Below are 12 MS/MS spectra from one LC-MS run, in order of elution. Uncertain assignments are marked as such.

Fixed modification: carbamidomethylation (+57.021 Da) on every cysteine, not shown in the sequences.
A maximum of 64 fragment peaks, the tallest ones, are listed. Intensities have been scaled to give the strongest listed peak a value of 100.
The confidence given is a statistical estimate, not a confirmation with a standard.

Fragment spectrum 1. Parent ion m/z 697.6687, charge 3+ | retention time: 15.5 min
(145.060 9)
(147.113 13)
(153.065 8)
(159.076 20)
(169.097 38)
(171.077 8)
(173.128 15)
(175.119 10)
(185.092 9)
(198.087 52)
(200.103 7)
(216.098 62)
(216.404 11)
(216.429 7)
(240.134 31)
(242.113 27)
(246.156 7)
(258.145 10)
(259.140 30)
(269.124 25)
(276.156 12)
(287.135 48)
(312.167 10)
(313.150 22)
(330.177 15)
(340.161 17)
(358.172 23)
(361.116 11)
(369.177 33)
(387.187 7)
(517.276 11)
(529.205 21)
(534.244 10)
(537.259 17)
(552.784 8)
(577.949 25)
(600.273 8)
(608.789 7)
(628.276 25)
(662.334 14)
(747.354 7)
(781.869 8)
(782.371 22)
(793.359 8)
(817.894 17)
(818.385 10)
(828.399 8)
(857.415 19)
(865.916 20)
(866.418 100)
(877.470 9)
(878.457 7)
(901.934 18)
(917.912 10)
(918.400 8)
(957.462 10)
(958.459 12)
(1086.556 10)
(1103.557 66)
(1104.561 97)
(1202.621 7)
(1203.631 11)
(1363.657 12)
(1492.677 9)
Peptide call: ASGAAPAAECVPESKKEEEK via the M+3 peak, almost certain
Peak assignments: y1 147.113 | b2 159.076 | b3-H2O 198.087 | internal GAA 200.103 | b3 216.098 | internal AAP 240.134 | y2-H2O 258.145 | a4 259.140 | b4-H2O 269.124 | y2 276.156 | b4 287.135 | a5 330.177 | b5-H2O 340.161 | b5 358.172 | internal AEC 361.116 | internal PAAE 369.177 | y3-H2O 387.187 | internal PAAEC 529.205 | y4 534.244 | internal PAAECV 628.276 | y5 662.334 | y13++ 781.869 | y13++ M+1 782.371 | y15++ 865.916 | y15++ M+1 866.418 | y7 877.470 | y9 1103.557 | y9 M+1 1104.561 | y10 1202.621 | y10 M+1 1203.631

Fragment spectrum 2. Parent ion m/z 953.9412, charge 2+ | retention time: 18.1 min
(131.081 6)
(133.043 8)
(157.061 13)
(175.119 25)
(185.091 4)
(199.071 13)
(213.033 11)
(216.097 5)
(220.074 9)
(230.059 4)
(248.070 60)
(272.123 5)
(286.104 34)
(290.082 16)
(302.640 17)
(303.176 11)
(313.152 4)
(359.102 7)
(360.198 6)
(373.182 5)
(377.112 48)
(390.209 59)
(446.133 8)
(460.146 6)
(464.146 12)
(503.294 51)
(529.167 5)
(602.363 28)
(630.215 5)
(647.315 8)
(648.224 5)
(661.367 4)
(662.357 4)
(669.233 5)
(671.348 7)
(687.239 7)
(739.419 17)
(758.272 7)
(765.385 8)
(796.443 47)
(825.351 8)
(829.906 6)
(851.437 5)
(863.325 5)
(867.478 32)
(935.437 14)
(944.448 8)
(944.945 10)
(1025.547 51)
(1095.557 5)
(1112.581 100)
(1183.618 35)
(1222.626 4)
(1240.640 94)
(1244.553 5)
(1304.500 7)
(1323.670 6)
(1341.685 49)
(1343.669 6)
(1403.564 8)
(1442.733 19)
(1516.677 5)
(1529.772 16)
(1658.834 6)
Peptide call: SCESTTGASASAGHVISQR via the M+1 peak, almost certain
Peak assignments: imm C(cam) 133.043 | y1 175.119 | internal SQ 216.097 | a2 220.074 | b2-H2O 230.059 | b2 248.070 | internal CE 290.082 | y2 303.176 | b3-H2O 359.102 | y3-NH3 373.182 | b3 377.112 | y3 390.209 | b4-H2O 446.133 | b4 464.146 | y4 503.294 | y5 602.363 | b6-H2O 648.224 | y14++ 671.348 | y6 739.419 | y16++ 765.385 | y7 796.443 | y17++ 829.906 | b9-H2O 863.325 | y8 867.478 | y10 1025.547 | y11-NH3 1095.557 | y11 1112.581 | y12 1183.618 | y13-H2O 1222.626 | y13 1240.640 | y14-H2O 1323.670 | y14 1341.685 | y15 1442.733 | b16 1516.677 | y16 1529.772

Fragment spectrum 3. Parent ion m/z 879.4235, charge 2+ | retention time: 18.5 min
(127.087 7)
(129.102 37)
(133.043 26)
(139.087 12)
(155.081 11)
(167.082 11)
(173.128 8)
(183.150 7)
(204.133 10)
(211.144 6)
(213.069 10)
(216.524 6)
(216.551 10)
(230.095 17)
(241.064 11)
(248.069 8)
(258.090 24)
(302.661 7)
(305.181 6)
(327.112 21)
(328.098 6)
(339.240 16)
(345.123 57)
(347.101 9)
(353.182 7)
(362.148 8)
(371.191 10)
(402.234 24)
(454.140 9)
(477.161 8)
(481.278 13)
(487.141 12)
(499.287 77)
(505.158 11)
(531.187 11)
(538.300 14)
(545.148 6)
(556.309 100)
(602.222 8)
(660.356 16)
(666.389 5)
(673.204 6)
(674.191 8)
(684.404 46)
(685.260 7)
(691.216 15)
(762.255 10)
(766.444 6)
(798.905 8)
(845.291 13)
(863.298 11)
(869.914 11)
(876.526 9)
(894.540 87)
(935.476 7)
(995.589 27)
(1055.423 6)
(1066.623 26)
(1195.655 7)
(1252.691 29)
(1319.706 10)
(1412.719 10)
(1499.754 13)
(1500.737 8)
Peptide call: CPSCGEATPIKGPPTGK via the M+1 peak, almost certain
Peak assignments: internal GP-CO 127.087 | y1-H2O 129.102 | a1 133.043 | internal GP 155.081 | internal PI-CO 183.150 | y2 204.133 | internal PI 211.144 | a2 230.095 | internal SC 248.069 | b2 258.090 | y3 305.181 | b3-H2O 327.112 | internal PIK 339.240 | b3 345.123 | internal CGE 347.101 | internal GPPT 353.182 | y4 402.234 | a4 477.161 | y5-H2O 481.278 | b4-H2O 487.141 | y5 499.287 | b4 505.158 | internal PSCGE 531.187 | y6-H2O 538.300 | y6 556.309 | internal PSCGEA 602.222 | y7-H2O 666.389 | b6-H2O 673.204 | y7 684.404 | b6 691.216 | b7 762.255 | y16++ 798.905 | b8-H2O 845.291 | b8 863.298 | p-H2O++ 869.914 | y9-H2O 876.526 | y9 894.540 | y10 995.589 | b10-H2O 1055.423 | y11 1066.623 | y13 1252.691 | y14 1412.719 | y15 1499.754

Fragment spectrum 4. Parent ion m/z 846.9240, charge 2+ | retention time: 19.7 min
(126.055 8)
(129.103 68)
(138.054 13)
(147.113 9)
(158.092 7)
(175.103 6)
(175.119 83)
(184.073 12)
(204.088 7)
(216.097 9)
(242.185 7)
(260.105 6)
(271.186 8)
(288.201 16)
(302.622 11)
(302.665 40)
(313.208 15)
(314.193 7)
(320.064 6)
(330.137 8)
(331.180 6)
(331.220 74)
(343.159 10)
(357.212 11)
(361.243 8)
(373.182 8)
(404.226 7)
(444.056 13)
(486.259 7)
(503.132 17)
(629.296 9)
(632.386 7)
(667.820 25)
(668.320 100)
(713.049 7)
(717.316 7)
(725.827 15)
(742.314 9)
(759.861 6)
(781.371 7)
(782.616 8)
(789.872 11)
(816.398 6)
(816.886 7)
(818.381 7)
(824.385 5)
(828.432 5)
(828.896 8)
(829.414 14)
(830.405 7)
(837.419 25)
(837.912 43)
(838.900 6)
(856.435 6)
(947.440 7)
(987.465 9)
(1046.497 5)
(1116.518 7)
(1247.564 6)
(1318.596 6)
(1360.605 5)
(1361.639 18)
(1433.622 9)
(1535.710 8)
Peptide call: IKDAMQMQVEADRR via the M+2 peak, about even; else IKDAMQ(+0.98)MQVEADRR via the M+1 peak, less likely; else IKDAMQMQ(+0.98)VEADRR via the M+1 peak, less likely
A deamidated peptide is hard to tell from a heavier isotope of the unmodified one.
Peak assignments under the best match: y1-NH3 158.092 | y1 175.119 | b2 242.185 | y2-H2O 313.208 | y2-NH3 314.193 | y2 331.220 | b3 357.212 | y5-NH3 629.296 | y11++ 667.820 | y11++ M+1 668.320 | b7 818.381 | p-NH3++ 837.419 | y7-NH3 856.435 | y8-NH3 987.465 | b12 1360.605

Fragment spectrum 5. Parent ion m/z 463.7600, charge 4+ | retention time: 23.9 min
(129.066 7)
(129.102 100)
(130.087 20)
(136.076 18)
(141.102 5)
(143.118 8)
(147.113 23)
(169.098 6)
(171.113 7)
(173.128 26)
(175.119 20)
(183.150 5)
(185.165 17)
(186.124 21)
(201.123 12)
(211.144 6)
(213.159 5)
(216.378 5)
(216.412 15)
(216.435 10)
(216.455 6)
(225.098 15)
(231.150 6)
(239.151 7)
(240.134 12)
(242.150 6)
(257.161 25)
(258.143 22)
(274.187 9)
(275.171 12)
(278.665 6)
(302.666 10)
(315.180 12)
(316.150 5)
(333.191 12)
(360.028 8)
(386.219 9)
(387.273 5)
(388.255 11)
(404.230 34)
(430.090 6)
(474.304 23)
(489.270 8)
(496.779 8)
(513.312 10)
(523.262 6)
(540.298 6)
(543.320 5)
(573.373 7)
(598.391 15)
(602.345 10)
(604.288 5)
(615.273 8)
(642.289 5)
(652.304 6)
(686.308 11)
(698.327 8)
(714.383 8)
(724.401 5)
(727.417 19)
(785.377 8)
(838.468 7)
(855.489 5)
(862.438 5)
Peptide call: AGKFPTAVSHQEPLLQK via the M+1 peak, almost certain
Peak assignments: b2 129.066 | y1-H2O 129.102 | y1-NH3 130.087 | y1 147.113 | b3-H2O 239.151 | b3-NH3 240.134 | b3 257.161 | y2-NH3 258.143 | y2 275.171 | internal GKF 333.191 | b4-H2O 386.219 | y3 388.255 | b4 404.230 | y8++ 496.779 | y9++ 540.298 | y5 598.391 | y13++ 724.401 | y7-NH3 838.468 | y7 855.489

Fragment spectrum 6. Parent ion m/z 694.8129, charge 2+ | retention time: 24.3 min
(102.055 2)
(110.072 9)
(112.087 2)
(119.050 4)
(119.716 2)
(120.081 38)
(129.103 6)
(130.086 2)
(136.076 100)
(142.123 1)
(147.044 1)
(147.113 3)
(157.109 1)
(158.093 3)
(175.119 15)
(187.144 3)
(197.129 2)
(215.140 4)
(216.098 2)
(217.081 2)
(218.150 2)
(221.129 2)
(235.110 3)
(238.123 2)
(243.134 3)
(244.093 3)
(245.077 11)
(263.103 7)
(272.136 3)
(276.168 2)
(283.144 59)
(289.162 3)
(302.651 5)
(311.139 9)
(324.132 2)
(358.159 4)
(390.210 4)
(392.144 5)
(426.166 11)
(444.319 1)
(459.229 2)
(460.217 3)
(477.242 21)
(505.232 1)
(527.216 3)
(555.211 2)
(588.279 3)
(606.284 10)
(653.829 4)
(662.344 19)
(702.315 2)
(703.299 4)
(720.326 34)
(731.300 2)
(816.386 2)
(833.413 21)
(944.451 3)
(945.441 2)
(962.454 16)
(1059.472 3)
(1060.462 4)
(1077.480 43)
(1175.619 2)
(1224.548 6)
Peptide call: YFDELNESTNR via the M+1 peak, almost certain
Peak assignments: imm E 102.055 | imm R-NH3 112.087 | imm F 120.081 | imm Y 136.076 | y1-H2O 157.109 | y1-NH3 158.093 | y1 175.119 | internal EL-CO 215.140 | internal TN 216.098 | internal ES 217.081 | internal FD-CO 235.110 | internal EL 243.134 | internal NE 244.093 | internal DE 245.077 | internal FD 263.103 | y2-NH3 272.136 | a2 283.144 | y2 289.162 | b2 311.139 | internal DEL 358.159 | y3 390.210 | internal FDE 392.144 | b3 426.166 | y4-H2O 459.229 | y4-NH3 460.217 | y4 477.242 | internal FDEL 505.232 | a4 527.216 | b4 555.211 | y5-H2O 588.279 | y5 606.284 | y6-H2O 702.315 | y6-NH3 703.299 | y6 720.326 | y7-NH3 816.386 | y7 833.413 | y8-H2O 944.451 | y8 962.454 | y9-H2O 1059.472 | y9-NH3 1060.462 | y9 1077.480 | y10 1224.548

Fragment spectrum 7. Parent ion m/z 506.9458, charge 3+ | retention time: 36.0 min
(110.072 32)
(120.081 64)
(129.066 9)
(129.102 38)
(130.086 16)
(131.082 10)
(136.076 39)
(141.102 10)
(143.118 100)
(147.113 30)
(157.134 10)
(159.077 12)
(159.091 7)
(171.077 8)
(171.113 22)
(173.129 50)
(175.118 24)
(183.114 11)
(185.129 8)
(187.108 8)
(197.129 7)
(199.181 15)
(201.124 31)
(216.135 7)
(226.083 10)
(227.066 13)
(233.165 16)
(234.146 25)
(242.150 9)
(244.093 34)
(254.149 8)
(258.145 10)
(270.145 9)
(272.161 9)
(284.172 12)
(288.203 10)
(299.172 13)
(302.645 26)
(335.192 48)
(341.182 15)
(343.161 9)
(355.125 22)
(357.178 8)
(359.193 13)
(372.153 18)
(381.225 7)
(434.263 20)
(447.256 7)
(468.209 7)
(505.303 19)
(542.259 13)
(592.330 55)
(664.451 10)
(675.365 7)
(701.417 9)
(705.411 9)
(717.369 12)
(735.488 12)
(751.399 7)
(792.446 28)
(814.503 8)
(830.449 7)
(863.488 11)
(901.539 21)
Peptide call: GIQDQLASLSAVTSK via the M+1 peak, almost certain
Peak assignments: y1-H2O 129.102 | y1-NH3 130.086 | a2 143.118 | y1 147.113 | b2 171.113 | y2-H2O 216.135 | y2 234.146 | internal LAS-H2O 254.149 | internal SAV 258.145 | internal LAS 272.161 | b3 299.172 | y3 335.192 | internal IQD 357.178 | internal ASLS 359.193 | internal QDQ 372.153 | y4 434.263 | y5 505.303 | b5 542.259 | y6 592.330 | y7 705.411 | y8 792.446 | y9 863.488

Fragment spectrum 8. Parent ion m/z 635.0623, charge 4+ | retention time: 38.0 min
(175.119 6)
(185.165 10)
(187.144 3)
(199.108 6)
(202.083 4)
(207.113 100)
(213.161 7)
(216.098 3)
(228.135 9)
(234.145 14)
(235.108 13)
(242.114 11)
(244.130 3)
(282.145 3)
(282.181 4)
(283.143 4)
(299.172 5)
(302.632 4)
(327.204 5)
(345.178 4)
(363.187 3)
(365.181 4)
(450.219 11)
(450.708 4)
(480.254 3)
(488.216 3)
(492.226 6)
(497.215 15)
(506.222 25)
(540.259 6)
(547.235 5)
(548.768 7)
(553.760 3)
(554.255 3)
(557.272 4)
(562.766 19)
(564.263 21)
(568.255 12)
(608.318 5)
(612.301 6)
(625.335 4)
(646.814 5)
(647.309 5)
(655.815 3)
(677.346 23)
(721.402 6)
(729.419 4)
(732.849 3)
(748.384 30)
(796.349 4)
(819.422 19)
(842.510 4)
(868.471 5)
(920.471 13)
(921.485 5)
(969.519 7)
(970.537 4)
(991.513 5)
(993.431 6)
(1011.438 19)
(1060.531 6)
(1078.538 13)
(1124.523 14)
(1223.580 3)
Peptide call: SFPTTMHPMSQLVSATAALNSESK via the M+2 peak, highly likely
Peak assignments: internal LV-CO 185.165 | internal PT 199.108 | internal NS 202.083 | a2 207.113 | internal LV 213.161 | internal SQ 216.098 | internal LN 228.135 | y2 234.145 | b2 235.108 | internal ATA 244.130 | internal ALN 299.172 | y3-H2O 345.178 | y3 363.187 | y4 450.219 | y5-NH3 547.235 | internal PMSQL 557.272 | y5 564.263 | internal PTTMH 568.255 | y6 677.346 | y7 748.384 | y8 819.422 | y9 920.471 | y10 991.513 | y11-H2O 1060.531 | y11 1078.538

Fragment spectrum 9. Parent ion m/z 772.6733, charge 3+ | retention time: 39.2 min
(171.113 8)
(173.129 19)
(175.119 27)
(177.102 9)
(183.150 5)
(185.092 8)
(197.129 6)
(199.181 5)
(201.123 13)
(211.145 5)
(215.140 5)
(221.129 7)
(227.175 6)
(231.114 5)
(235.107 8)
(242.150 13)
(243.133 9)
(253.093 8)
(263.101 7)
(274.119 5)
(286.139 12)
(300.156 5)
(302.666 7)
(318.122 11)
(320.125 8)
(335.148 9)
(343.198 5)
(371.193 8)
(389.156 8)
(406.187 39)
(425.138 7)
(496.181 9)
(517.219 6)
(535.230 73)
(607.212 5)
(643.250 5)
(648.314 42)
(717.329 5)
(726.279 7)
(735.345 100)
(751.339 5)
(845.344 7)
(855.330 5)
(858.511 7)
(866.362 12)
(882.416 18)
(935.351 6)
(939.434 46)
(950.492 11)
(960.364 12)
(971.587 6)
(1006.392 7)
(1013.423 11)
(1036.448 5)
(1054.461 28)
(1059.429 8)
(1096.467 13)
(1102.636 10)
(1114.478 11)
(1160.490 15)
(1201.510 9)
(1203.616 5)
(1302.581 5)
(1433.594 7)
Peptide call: AGLEAGDHDFTFDGFSIEACR via the M+1 peak, almost certain
Peak assignments: internal GL 171.113 | internal SI-CO 173.129 | y1 175.119 | internal SI 201.123 | internal LE-CO 215.140 | internal FS 235.107 | b3 242.150 | internal LE 243.133 | internal DH 253.093 | internal DF 263.101 | internal GLE 300.156 | y2-NH3 318.122 | internal FDG 320.125 | y2 335.148 | a4 343.198 | b4 371.193 | y3-NH3 389.156 | y3 406.187 | internal GDHD 425.138 | y4-H2O 517.219 | y4 535.230 | y5 648.314 | y6-H2O 717.329 | y6 735.345 | b8 751.339 | b9 866.362 | y7 882.416 | y8 939.434 | b10 1013.423 | y9-H2O 1036.448 | y9 1054.461 | b11-H2O 1096.467 | b11 1114.478 | y11 1302.581 | b14 1433.594

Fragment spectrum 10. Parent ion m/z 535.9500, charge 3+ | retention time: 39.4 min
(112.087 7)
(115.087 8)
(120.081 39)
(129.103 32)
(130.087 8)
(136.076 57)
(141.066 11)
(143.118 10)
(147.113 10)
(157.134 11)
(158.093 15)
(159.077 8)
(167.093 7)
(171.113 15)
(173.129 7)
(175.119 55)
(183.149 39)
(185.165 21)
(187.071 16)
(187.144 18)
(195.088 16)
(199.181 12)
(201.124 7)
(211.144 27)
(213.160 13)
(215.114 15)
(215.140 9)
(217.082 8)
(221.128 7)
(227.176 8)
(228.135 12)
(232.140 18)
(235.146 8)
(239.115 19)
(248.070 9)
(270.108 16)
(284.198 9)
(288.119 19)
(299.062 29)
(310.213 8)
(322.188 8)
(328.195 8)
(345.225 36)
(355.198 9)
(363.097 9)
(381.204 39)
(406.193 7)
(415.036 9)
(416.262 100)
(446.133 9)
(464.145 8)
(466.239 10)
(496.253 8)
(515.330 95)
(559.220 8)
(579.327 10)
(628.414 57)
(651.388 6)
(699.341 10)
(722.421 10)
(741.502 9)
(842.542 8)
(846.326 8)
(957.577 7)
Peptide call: ADTISCDTLLVAIGR via the M+1 peak, almost certain
Peak assignments: imm R-NH3 112.087 | internal VA-CO 143.118 | y1-NH3 158.093 | a2 159.077 | internal VA 171.113 | internal IS-CO 173.129 | y1 175.119 | internal LV-CO 185.165 | b2 187.071 | internal TI-CO 187.144 | internal LL-CO 199.181 | internal IS 201.124 | internal LV 213.160 | y2-NH3 215.114 | internal TI 215.140 | internal DT 217.082 | internal LL 227.176 | y2 232.140 | internal SC 248.070 | b3-H2O 270.108 | internal LVA 284.198 | b3 288.119 | y3-NH3 328.195 | y3 345.225 | internal SCD 363.097 | y4 416.262 | internal SCDT 464.145 | y5 515.330 | y6 628.414 | y7 741.502 | y8 842.542 | b8-H2O 846.326 | y9 957.577

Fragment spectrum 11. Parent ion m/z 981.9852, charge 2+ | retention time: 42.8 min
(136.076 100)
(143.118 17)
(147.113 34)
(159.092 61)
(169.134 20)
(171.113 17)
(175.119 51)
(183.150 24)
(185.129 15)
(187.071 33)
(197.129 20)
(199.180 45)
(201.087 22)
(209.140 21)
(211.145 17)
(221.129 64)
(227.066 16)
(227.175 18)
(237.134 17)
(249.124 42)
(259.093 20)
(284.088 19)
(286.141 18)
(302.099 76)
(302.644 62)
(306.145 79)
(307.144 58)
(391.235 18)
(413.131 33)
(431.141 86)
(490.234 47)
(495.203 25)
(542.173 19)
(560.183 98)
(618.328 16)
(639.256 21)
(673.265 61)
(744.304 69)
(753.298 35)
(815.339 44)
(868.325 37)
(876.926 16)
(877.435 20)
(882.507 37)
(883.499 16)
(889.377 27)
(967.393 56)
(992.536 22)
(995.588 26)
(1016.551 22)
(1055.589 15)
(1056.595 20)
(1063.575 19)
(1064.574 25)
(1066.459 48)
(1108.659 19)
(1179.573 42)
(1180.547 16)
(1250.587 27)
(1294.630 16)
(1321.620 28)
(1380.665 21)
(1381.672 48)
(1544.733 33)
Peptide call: TFGLYSDDAAEVYLIER via the M+1 peak, more likely than not
Peak assignments: imm Y 136.076 | y1 175.119 | a2 221.129 | b2 249.124 | b3 306.145 | y8 992.536 | y9 1063.575 | y9 M+1 1064.574 | y12 1380.665 | y12 M+1 1381.672

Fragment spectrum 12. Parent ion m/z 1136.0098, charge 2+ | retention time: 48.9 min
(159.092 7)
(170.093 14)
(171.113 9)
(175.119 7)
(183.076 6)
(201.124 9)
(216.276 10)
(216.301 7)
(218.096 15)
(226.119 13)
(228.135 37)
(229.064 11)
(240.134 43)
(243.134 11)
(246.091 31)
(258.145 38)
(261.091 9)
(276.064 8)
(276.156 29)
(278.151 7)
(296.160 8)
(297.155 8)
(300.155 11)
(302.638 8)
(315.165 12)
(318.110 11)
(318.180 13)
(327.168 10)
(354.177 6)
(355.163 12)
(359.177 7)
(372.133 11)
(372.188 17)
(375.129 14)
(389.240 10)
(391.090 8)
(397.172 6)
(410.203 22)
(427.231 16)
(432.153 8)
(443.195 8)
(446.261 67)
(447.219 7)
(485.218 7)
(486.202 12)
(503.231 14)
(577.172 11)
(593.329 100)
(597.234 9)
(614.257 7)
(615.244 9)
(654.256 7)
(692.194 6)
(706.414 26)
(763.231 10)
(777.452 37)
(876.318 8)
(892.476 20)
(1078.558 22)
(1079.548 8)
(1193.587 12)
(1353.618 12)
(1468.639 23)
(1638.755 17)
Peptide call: GSINMEGLDCDWDAIFGLEK via the M+1 peak, almost certain
Peak assignments: imm W 159.092 | internal GL 171.113 | internal SI 201.124 | internal NM-CO 218.096 | internal IN 228.135 | b3-H2O 240.134 | internal LE 243.134 | internal NM 246.091 | b3 258.145 | internal ME 261.091 | internal DC 276.064 | y2 276.156 | internal SIN-H2O 297.155 | internal EGL 300.155 | internal SIN 315.165 | internal MEG 318.110 | internal IFG 318.180 | b4-H2O 354.177 | b4-NH3 355.163 | internal INM 359.177 | b4 372.188 | y3 389.240 | internal DCD 391.090 | internal NMEG 432.153 | y4 446.261 | b5-H2O 485.218 | b5-NH3 486.202 | b5 503.231 | internal DCDW 577.172 | y5 593.329 | b6-H2O 614.257 | b6-NH3 615.244 | y6 706.414 | y7 777.452 | y8 892.476 | y9 1078.558 | y10 1193.587 | y11 1353.618 | y12 1468.639 | y14 1638.755

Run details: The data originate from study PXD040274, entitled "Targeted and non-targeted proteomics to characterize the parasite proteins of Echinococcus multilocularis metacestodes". Sampled organism(s): Echinococcus multilocularis. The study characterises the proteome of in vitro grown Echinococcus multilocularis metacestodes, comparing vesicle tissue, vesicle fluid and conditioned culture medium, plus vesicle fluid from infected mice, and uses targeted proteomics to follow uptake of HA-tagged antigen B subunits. The sample: material: metacestode vesicle tissue; method: nanoLC C18, Q Exactive, data-dependent label-free. The protein sample was treated with trypsin for digestion. The experiment used HCD for fragmentation.